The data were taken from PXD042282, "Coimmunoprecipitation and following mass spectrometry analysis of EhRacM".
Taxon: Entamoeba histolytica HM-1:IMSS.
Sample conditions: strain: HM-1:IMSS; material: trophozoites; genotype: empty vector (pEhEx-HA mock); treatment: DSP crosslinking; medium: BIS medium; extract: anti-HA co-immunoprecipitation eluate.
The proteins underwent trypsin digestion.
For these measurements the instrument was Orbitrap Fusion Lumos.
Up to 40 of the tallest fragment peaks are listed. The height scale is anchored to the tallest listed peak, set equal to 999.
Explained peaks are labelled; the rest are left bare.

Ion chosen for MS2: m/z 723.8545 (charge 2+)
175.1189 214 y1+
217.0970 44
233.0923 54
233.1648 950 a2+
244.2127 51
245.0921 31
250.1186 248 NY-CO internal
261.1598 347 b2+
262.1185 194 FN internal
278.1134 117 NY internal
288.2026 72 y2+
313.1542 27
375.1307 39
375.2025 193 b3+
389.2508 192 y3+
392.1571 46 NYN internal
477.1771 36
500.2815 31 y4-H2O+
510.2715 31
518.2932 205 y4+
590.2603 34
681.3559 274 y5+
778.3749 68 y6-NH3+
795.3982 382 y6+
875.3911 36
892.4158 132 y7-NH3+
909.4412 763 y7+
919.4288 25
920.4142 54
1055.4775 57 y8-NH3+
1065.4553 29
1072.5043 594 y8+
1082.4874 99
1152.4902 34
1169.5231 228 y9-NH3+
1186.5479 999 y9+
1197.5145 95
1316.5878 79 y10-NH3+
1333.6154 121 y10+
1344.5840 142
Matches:
- LFNYNNYETLR (high)
Calculated mass: 1445.6939 Da | Cleavages seen: 10 of 10 | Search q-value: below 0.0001 | Organism: Entamoeba histolytica | Residues whose order the peaks leave open: none